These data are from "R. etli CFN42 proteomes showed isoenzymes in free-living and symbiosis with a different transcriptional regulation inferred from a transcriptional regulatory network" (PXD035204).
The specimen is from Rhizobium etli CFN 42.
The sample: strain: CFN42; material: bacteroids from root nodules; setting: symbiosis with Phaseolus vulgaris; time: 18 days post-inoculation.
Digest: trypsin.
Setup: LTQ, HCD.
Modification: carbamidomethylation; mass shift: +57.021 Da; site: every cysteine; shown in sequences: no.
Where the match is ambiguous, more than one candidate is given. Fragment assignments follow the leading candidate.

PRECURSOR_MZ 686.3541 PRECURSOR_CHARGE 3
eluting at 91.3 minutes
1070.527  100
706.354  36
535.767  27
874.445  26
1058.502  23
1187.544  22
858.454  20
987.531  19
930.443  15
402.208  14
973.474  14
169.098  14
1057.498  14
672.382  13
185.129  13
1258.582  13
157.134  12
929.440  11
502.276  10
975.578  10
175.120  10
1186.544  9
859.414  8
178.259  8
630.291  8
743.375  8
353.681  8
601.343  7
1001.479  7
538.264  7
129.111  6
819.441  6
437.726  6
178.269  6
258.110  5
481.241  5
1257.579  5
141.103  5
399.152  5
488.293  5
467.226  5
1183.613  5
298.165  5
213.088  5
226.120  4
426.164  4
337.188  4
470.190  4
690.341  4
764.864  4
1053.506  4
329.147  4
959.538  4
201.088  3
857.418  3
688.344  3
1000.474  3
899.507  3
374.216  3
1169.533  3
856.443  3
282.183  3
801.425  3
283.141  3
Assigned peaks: {"141.103": "a2", "157.134": "internal-AI-CO", "169.098": "b2", "175.120": "y1", "185.129": "internal-AI", "201.088": "internal-EA", "213.088": "internal-PD", "226.120": "internal-PQ", "258.110": "internal-GEA", "282.183": "internal-PAI", "283.141": "internal-GPQ", "337.188": "b4", "374.216": "y3", "399.152": "internal-PDGE", "470.190": "internal-PDGEA", "481.241": "b6", "502.276": "y4", "535.767": "y10^2+", "538.264": "internal-PASGPQ", "601.343": "y5", "672.382": "y6", "688.344": "b8-H2O", "706.354": "b8", "801.425": "y7", "856.443": "b10-H2O", "857.418": "b10-NH3", "858.454": "y8", "874.445": "b10", "959.538": "a11", "973.474": "y9", "987.531": "b11", "1053.506": "y10-NH3", "1070.527": "y10", "1183.613": "y11"}
Putative IDs:
- PAPASGPQPAIPDGEAVQQAR (prob. 99%)
Modified residues: none
Formula: C88H141N27O30
Theoretical neutral mass: 2056.0338 Da
Error: +3.3 ppm
Bond coverage: 14 of 20
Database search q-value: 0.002
Order not shown by the fragments: P1-A2, P3-A4, S5-G6, P7-Q8, P9-A10, Q19-A20